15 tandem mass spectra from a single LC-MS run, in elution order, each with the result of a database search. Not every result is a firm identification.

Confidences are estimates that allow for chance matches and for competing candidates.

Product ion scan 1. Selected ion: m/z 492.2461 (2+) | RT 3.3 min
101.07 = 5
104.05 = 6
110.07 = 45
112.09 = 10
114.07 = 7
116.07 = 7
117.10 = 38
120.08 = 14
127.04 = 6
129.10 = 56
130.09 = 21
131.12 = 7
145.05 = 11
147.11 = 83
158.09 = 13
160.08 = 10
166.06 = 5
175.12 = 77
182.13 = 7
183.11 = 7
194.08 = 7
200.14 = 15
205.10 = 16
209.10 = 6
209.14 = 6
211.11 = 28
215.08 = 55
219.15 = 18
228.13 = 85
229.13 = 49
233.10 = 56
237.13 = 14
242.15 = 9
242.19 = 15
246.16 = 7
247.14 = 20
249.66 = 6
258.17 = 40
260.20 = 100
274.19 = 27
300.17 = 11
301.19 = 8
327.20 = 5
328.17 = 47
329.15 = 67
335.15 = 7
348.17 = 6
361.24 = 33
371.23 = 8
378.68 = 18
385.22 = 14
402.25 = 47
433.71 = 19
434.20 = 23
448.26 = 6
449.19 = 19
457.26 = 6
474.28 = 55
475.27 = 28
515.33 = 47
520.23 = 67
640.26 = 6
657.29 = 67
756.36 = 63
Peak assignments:
y1: 175.12
y2: 335.15
y3: 449.19
y4: 520.23
y5: 657.29
y5++: 329.15
y6: 756.36
y6++: 378.68
b2: 228.13
b3: 327.20
y1-NH3: 158.09
y5-NH3: 640.26
y7-NH3++: 434.20
b2-NH3: 211.11
a2: 200.14
immonium Q: 101.07
immonium H: 110.07
immonium R-NH3: 112.09
Best candidate: VQVHANC[+57.0215]R
Assignment confidence: 99%
Cleavages seen: 6 of 7
Taxon: Chlamydomonas reinhardtii

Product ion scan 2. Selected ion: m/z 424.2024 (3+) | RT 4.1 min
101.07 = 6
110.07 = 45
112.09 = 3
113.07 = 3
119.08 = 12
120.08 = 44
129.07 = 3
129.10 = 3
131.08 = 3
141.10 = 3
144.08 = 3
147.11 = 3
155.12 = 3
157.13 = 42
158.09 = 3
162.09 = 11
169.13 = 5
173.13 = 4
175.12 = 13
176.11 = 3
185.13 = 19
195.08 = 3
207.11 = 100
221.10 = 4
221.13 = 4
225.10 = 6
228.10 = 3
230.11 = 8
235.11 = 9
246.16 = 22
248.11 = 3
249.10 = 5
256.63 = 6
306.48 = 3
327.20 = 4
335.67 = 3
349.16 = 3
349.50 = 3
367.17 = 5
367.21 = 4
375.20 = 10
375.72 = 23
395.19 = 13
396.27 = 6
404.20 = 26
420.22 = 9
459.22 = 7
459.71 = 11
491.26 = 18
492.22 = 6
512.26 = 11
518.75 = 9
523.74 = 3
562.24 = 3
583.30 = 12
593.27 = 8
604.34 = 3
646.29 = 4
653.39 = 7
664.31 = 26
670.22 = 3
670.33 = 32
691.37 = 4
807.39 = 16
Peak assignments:
y1: 175.12
y2: 246.16
y3: 375.20
y4: 512.26
y4++: 256.63
y5: 583.30
y6: 670.33
y6++: 335.67
y7: 807.39
y7++: 404.20
y9++: 518.75
b2: 235.11
y1-NH3: 158.09
y7-H2O++: 395.19
y8-H2O++: 459.22
y8-NH3++: 459.71
a2: 207.11
internal-HS: 225.10
internal-TQ: 230.11
internal-TQH-H2O: 349.16
internal-TQH: 367.17
immonium Q: 101.07
immonium H: 110.07
immonium R-NH3: 112.09
immonium F: 120.08
Best candidate: SFTQHSAHEAR
Assignment confidence: 99%
Cleavages seen: 8 of 10

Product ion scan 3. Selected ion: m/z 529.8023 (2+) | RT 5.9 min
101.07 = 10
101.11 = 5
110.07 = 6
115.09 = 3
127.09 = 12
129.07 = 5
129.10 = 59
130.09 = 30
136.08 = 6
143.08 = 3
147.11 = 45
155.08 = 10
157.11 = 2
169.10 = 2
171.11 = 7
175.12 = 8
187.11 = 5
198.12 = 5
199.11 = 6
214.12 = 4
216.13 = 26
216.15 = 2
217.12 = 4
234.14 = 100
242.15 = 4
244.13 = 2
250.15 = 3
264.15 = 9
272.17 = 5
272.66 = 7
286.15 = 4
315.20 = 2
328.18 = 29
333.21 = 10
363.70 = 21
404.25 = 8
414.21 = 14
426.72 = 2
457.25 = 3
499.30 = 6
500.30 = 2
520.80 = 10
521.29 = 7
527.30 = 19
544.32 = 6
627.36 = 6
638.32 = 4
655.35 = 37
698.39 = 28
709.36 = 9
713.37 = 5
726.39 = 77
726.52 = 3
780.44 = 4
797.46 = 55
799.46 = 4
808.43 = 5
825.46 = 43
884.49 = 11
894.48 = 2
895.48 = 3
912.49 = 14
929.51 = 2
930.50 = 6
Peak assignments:
y1: 147.11
y2: 234.14
y3: 333.21
y4: 404.25
b2: 286.15
b3: 414.21
b4: 527.30
b4++: 264.15
b5: 655.35
b5++: 328.18
b6: 726.39
b6++: 363.70
b7: 825.46
b8: 912.49
y1-H2O: 129.10
y1-NH3: 130.09
y2-H2O: 216.13
y2-NH3: 217.12
y3-H2O: 315.20
b5-NH3: 638.32
b6-NH3: 709.36
b7-NH3: 808.43
b8-H2O: 894.48
a4: 499.30
a5: 627.36
a6: 698.39
a7: 797.46
a8: 884.49
prec-H2O++: 520.80
prec-NH3++: 521.29
internal-VS-H2O: 169.10
internal-AV: 171.11
internal-VS: 187.11
internal-QL: 242.15
immonium Q: 101.07
immonium K: 101.11
Best candidate: REQLQAVSK
Assignment confidence: 99%
Cleavages seen: 7 of 8
Taxon: Chlamydomonas reinhardtii

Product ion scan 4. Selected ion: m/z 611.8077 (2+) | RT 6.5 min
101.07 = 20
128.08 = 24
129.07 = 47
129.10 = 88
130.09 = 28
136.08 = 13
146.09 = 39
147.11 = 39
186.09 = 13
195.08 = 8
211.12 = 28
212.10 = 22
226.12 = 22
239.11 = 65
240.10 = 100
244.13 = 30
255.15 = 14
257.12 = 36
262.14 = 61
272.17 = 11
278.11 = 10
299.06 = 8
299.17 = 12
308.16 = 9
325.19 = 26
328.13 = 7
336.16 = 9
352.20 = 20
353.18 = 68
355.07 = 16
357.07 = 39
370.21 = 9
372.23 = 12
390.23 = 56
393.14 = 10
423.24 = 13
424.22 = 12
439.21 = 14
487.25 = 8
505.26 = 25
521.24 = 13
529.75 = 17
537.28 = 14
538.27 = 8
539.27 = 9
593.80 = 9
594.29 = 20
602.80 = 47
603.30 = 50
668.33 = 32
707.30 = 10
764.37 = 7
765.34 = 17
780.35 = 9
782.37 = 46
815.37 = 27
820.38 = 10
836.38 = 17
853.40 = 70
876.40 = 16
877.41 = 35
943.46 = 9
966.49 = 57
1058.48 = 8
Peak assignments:
y1: 147.11
y2: 262.14
y3: 390.23
y4: 505.26
y5: 668.33
y6: 782.37
y7: 853.40
y8: 966.49
b2: 257.12
b3: 370.21
y1-H2O: 129.10
y1-NH3: 130.09
y2-H2O: 244.13
y3-H2O: 372.23
y4-H2O: 487.25
y6-NH3: 765.34
y7-NH3: 836.38
y9-NH3++: 539.27
b2-H2O: 239.11
b2-NH3: 240.10
b3-H2O: 352.20
b3-NH3: 353.18
b4-H2O: 423.24
b4-NH3: 424.22
b5-H2O: 537.28
b7-H2O: 815.37
b8-H2O: 943.46
b9-H2O: 1058.48
b9-H2O++: 529.75
a1: 101.07
prec-H2O++: 602.80
prec-NH3++: 603.30
internal-AN: 186.09
internal-NY: 278.11
internal-LAN: 299.17
internal-NYD: 393.14
internal-NYDK: 521.24
immonium Y: 136.08
Best candidate: QQLANYDKDK
Assignment confidence: 99%
Cleavages seen: 8 of 9
Taxon: Chlamydomonas reinhardtii

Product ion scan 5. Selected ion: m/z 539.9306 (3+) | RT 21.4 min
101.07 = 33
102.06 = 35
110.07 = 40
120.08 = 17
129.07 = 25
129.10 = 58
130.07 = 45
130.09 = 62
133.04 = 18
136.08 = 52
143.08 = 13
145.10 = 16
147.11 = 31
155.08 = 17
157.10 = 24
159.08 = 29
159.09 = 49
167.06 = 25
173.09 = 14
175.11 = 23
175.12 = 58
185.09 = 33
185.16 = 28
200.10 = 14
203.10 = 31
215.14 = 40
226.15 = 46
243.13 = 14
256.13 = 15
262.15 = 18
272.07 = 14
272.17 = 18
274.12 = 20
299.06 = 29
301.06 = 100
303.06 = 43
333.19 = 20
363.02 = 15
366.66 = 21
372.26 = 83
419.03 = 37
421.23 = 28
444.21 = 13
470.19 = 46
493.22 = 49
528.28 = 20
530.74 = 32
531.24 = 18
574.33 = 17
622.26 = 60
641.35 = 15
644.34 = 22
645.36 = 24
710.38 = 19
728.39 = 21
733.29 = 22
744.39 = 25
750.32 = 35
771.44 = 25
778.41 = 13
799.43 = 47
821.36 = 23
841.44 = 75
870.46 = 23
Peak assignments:
y1: 147.11
y3: 372.26
y7: 744.39
y8: 841.44
y8++: 421.23
b2: 203.10
y1-H2O: 129.10
y1-NH3: 130.09
b2-H2O: 185.09
b3-H2O: 256.13
b5-H2O: 444.21
a2: 175.11
internal-PGAED: 470.19
immonium E: 102.06
immonium W: 159.09
Best candidate: TTATSWEPGAEDPKK
Assignment confidence: 90%
Cleavages seen: 5 of 14
Taxon: Chlamydomonas reinhardtii
Looks chimeric with: LREELSAAQEC[+57.0215]ASR [z=3] - y1 175.12, y2 262.15, y3 333.19, y4 493.22, b4 528.28, y5 622.26, b6 728.39, y6 750.32, b7 799.43, y7 821.36, b8 870.46

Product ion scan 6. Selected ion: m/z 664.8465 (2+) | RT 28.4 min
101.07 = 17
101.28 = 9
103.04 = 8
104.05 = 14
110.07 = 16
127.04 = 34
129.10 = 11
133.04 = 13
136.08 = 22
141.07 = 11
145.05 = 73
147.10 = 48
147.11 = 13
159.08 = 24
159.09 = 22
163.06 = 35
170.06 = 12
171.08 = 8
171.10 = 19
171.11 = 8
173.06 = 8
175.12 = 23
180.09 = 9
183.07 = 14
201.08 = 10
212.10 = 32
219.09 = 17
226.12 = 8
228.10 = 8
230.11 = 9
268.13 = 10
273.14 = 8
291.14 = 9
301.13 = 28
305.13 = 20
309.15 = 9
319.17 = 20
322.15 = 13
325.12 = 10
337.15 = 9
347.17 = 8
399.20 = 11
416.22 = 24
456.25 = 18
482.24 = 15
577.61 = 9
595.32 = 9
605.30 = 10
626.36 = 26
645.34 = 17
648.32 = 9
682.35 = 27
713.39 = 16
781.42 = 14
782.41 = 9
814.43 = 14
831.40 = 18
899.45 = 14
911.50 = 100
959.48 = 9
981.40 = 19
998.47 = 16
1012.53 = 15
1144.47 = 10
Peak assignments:
y1: 175.12
y3: 319.17
y4: 416.22
y6: 626.36
y7: 713.39
y9: 911.50
y9++: 456.25
y10: 1012.53
b2: 159.08
b3: 230.11
y4-NH3: 399.20
b2-H2O: 141.07
b3-H2O: 212.10
Best candidate: GTASTPTSPLPGSR
Assignment confidence: 99%
Cleavages seen: 9 of 13
Taxon: Chlamydomonas reinhardtii

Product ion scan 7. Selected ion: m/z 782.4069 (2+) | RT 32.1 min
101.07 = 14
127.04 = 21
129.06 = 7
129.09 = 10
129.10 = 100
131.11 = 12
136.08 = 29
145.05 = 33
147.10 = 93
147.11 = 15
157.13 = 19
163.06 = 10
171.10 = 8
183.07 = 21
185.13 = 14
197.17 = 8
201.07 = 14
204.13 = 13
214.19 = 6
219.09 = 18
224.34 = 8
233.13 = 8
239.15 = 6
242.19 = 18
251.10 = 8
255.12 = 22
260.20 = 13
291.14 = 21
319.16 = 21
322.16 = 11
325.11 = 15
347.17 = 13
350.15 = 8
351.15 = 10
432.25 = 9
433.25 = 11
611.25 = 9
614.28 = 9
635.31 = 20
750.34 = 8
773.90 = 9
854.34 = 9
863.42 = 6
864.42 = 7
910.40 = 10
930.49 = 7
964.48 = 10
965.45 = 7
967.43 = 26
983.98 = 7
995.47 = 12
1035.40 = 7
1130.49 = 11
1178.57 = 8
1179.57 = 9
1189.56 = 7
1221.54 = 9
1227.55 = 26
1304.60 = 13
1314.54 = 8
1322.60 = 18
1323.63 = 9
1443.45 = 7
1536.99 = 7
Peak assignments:
y1: 147.11
y2: 260.20
y5: 635.31
y6: 750.34
y7: 863.42
y8: 964.48
y11: 1322.60
b2: 242.19
b11: 1304.60
y1-H2O: 129.10
a2: 214.19
prec-NH3++: 773.90
immonium Q: 101.07
Best candidate: KLTEQTLDSC[+57.0215]QLK
Assignment confidence: 90%
Cleavages seen: 7 of 12
Taxon: Chlamydomonas reinhardtii

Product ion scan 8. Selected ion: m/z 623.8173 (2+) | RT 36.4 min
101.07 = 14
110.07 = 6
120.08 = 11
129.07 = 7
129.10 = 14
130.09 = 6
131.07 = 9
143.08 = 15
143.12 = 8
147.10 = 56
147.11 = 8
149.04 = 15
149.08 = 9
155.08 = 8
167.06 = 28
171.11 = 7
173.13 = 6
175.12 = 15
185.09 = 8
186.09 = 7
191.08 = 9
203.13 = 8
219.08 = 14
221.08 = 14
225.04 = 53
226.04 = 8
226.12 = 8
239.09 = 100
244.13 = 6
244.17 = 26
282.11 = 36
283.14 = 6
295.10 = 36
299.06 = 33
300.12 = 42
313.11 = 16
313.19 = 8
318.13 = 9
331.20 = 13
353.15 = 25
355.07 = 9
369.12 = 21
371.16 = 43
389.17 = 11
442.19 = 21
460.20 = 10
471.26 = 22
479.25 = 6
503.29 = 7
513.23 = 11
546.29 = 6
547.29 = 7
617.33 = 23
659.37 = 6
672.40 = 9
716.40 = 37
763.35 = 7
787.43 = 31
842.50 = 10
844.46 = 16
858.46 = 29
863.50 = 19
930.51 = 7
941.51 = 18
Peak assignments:
y1: 175.12
y4: 503.29
y6: 659.37
y7: 716.40
y8: 787.43
y9: 844.46
y10: 941.51
y10++: 471.26
b2: 219.08
a2: 191.08
immonium Q: 101.07
Best candidate: SMSPGAGGVSLQR
Assignment confidence: 99%
Cleavages seen: 8 of 12
Taxon: Chlamydomonas reinhardtii

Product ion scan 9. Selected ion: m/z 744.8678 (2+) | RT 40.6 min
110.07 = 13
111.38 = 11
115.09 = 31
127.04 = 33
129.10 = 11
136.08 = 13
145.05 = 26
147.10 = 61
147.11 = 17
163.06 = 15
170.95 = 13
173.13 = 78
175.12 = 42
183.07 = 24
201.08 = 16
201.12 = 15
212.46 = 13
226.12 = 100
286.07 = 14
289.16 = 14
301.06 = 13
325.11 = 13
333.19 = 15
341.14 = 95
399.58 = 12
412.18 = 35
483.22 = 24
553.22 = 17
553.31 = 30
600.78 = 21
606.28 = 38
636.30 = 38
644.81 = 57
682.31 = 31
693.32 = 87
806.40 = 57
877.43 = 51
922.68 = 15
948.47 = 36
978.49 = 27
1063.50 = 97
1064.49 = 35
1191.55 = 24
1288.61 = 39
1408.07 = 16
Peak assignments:
y1: 175.12
y3: 333.19
y6: 606.28
y7: 693.32
y8: 806.40
y9: 877.43
y10: 948.47
y11: 1063.50
y12: 1191.55
y13: 1288.61
y13++: 644.81
b2: 201.12
y13-NH3++: 636.30
a2: 173.13
internal-PQ: 226.12
internal-PQD: 341.14
internal-PQDA: 412.18
internal-PQDAA: 483.22
Best candidate: SLPQDAALSGSESAR
Assignment confidence: 99%
Cleavages seen: 10 of 14
Taxon: Chlamydomonas reinhardtii

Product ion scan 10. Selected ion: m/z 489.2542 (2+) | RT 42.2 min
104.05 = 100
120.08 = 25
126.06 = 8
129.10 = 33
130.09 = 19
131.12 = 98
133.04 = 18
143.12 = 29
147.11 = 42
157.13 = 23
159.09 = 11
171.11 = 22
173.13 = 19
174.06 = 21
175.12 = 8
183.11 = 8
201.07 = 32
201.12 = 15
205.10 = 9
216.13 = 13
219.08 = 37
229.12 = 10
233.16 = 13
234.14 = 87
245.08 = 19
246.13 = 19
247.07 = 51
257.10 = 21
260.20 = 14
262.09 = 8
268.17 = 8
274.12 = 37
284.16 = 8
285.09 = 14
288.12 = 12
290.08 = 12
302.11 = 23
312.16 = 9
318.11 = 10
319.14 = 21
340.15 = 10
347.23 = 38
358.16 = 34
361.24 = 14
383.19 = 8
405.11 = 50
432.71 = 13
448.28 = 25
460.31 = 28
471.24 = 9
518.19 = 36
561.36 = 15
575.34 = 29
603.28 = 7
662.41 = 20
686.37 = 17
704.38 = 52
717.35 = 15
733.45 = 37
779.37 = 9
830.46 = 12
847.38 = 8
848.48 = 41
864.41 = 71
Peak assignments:
y1: 147.11
y2: 234.14
y3: 347.23
y4: 460.31
y5: 575.34
y6: 704.38
y7: 864.41
y7++: 432.71
b2: 274.12
b4: 518.19
y1-H2O: 129.10
y1-NH3: 130.09
y2-H2O: 216.13
y6-H2O: 686.37
y7-NH3: 847.38
a2: 246.13
internal-EDL-H2O: 340.15
internal-EDL: 358.16
internal-C[+57.0215]ED: 405.11
immonium C(cam): 133.04
Best candidate: IC[+57.0215]EDLLSK
Assignment confidence: 50%
Could also be: LC[+57.0215]EDLLSK (50%)

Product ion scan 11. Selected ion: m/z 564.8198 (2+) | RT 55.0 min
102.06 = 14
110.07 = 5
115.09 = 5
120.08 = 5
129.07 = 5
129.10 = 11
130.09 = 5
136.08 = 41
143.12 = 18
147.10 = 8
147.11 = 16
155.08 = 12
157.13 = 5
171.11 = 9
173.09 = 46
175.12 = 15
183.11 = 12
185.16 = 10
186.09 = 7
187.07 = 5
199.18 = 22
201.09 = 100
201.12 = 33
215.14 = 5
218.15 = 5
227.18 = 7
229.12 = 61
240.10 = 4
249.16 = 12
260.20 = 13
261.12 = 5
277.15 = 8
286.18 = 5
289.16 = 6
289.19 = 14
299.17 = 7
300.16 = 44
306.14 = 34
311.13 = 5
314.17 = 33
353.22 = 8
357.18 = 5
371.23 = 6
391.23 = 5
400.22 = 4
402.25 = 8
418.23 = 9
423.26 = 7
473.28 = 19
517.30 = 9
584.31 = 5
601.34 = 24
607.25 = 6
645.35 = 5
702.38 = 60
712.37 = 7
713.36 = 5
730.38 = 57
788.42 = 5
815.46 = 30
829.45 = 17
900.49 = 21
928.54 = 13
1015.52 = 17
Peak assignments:
y1: 147.11
y2: 218.15
y3: 289.19
y4: 418.23
y5: 517.30
y6: 645.35
y7: 702.38
y8: 815.46
y9: 928.54
b2: 201.09
b3: 314.17
y1-H2O: 129.10
y1-NH3: 130.09
y2-NH3: 201.12
y4-H2O: 400.22
a2: 173.09
a3: 286.18
internal-LGQ: 299.17
internal-QVE: 357.18
immonium E: 102.06
Best candidate: AELLGQVEAAK
Assignment confidence: 99%
Cleavages seen: 9 of 10
Taxon: Chlamydomonas reinhardtii
Looks chimeric with: LDAVEQALNR [z=2] - y1 175.12, b2 229.12, y2 289.16, b3 300.16, y3 402.25, y4 473.28, y5 601.34, y6 730.38, y7 829.45, y8 900.49, y9 1015.52

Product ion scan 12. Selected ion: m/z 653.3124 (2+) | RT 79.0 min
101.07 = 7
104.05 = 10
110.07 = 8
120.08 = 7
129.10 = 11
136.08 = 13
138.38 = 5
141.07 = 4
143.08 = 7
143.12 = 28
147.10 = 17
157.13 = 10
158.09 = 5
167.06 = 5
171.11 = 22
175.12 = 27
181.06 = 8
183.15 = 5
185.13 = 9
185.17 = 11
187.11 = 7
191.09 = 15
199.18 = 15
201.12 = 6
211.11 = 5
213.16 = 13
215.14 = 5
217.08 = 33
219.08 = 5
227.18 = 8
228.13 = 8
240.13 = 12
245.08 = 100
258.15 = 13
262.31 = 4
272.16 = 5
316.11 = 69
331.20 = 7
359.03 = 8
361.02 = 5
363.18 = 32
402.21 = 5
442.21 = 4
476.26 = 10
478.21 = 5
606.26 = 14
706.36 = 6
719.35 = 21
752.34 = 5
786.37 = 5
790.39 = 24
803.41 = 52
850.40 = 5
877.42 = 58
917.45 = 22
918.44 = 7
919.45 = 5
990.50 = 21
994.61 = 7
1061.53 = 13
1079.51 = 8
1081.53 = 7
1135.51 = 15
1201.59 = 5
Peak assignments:
y1: 175.12
y3: 363.18
y4: 478.21
y5: 606.26
y6: 719.35
y7: 790.39
y8: 877.42
y9: 990.50
b2: 245.08
b3: 316.11
y1-NH3: 158.09
a2: 217.08
internal-AL-CO: 157.13
internal-AL: 185.13
internal-LS: 201.12
internal-ALS: 272.16
immonium Q: 101.07
immonium M: 104.05
Best candidate: DEALSAIQDGMR
Assignment confidence: 99%
Cleavages seen: 9 of 11

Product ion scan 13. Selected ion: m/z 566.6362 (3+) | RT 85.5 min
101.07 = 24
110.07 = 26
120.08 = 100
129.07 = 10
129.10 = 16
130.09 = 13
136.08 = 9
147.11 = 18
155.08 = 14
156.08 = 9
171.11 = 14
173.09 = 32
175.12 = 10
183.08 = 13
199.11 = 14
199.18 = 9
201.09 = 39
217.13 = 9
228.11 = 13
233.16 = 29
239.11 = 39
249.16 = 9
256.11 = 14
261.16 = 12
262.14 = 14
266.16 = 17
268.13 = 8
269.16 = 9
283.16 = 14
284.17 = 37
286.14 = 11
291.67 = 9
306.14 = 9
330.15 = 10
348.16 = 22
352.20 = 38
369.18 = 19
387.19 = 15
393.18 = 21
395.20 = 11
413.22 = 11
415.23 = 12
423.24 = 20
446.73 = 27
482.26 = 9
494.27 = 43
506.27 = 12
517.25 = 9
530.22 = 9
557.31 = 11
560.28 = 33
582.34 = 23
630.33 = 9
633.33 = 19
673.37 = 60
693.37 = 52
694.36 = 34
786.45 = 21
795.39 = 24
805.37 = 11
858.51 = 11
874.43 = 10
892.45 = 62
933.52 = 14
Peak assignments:
y1: 147.11
y2: 262.14
y3: 393.18
y4: 506.27
y7: 795.39
y8: 892.45
y8++: 446.73
b2: 239.11
b3: 352.20
b4: 423.24
b5: 494.27
b6++: 283.16
b7: 693.37
y1-H2O: 129.10
y1-NH3: 130.09
y8-H2O: 874.43
internal-PTS-H2O: 268.13
internal-PTS: 286.14
internal-PTST: 387.19
immonium Q: 101.07
immonium H: 110.07
Best candidate: THIAAAQLPTSTIMDK
Assignment confidence: 99%
Cleavages seen: 12 of 15
Taxon: Chlamydomonas reinhardtii
Looks chimeric with: EAFILFEHK [z=2] - b2 201.09, y2 284.17, b3 348.16, y3 413.22, y4 560.28, y5 673.37, y6 786.45, y7 933.52

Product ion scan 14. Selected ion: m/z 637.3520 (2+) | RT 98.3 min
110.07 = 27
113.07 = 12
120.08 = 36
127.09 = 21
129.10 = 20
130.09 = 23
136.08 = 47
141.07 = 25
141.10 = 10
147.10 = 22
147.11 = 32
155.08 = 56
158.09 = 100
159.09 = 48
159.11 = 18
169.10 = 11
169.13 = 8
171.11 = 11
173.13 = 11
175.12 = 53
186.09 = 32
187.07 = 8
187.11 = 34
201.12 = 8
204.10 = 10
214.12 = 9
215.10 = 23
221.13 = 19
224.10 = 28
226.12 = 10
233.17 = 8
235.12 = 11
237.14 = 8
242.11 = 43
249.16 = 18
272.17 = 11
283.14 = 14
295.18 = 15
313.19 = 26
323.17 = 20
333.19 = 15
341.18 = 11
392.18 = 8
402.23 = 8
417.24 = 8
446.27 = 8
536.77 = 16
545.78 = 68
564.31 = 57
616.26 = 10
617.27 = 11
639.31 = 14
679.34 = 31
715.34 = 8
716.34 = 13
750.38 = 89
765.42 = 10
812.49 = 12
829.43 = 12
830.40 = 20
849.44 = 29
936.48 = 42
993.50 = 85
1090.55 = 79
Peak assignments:
y1: 147.11
y2: 333.19
y3: 446.27
b2: 215.10
b5: 616.26
b6: 715.34
y1-H2O: 129.10
y1-NH3: 130.09
a2: 187.11
immonium H: 110.07
immonium Y: 136.08
immonium W: 159.09
Best candidate: VDTYHVILWK
Assignment confidence: 99%
Cleavages seen: 6 of 9
Taxon: Chlamydomonas reinhardtii
Looks chimeric with: NAPGSVADFLER [z=2] - y1 175.12, b2 186.09, b3 283.14, y3 417.24, y4 564.31, y5 679.34, y6 750.38, y7 849.44, y8 936.48, y9 993.50, y10 1090.55

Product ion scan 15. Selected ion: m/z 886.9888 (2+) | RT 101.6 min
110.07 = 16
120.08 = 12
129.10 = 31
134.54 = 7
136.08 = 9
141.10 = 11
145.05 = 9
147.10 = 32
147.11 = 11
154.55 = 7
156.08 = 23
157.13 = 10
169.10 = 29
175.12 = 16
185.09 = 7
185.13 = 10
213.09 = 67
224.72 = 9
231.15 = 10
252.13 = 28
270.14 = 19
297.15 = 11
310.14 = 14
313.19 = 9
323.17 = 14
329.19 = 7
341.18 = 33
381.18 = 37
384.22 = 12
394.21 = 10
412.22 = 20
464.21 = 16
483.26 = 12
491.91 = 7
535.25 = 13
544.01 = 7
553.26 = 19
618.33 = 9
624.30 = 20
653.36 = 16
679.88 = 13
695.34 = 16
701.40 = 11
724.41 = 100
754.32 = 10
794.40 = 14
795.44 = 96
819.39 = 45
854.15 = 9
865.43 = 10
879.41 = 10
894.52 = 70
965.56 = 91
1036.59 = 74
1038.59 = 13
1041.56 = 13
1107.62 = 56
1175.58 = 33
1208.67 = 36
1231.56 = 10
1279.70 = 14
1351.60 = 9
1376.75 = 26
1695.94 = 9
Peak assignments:
y1: 175.12
y3: 329.19
y8: 724.41
y9: 795.44
y10: 894.52
y11: 965.56
y12: 1036.59
y13: 1107.62
y14: 1208.67
y15: 1279.70
y16: 1376.75
b2: 185.13
y16-H2O++: 679.88
a2: 157.13
internal-AP-CO: 141.10
internal-AP: 169.10
internal-PD-CO: 185.09
internal-PD: 213.09
internal-PAT-H2O: 252.13
internal-PAT: 270.14
internal-APAG: 297.15
internal-PDP: 310.14
internal-AAAV: 313.19
internal-PATA: 341.18
internal-APDP: 381.18
internal-PATAA: 412.22
internal-PATAAA: 483.26
internal-PDPATA: 553.26
Best candidate: LAPDPATAAAVAPAGVAGPR
Assignment confidence: 99%
Cleavages seen: 12 of 19
Taxon: Chlamydomonas reinhardtii

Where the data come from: Biological source: Chlamydomonas reinhardtii. Sample conditions: strain: 21gr (CC-1690, mt+); genotype: wild type; material: cilia. The proteins had been digested by trypsin. Mass spectrometer: Q Exactive HF. Fragmentation method: HCD.